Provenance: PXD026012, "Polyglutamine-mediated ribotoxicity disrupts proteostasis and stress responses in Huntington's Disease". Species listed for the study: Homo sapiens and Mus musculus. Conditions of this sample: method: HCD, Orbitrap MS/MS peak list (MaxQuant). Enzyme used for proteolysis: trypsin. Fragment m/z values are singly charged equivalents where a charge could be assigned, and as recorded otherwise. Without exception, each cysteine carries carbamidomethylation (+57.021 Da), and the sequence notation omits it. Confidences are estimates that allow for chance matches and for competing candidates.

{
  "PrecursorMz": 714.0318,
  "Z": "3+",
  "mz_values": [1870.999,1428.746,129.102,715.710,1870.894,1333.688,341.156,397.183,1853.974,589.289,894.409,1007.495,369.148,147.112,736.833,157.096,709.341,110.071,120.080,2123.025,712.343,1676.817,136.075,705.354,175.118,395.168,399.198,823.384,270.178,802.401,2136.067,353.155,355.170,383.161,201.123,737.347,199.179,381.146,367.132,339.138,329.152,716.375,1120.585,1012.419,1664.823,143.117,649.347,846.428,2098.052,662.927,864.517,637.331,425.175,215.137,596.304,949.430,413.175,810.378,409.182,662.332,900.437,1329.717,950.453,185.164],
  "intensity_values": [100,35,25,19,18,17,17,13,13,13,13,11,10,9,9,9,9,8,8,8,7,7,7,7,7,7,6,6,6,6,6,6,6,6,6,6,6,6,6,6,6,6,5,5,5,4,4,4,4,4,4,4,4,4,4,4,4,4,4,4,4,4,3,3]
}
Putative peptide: [+43.0058]-IIAAKDHASIQM[+15.9949]NVAEVDR - 0.40
Measured neutral mass: 2139.074 Da
Assigned peaks:
- imm(H), 110.071
- a1, 129.102
- b1, 157.096
- y1, 175.118
- b2, 270.178
- y5, 589.289
- y7, 802.401
- b8-NH3, 846.428
- y16++, 900.437
- y8, 949.430
- y15-CH4SO, 1664.823
- y17, 1870.894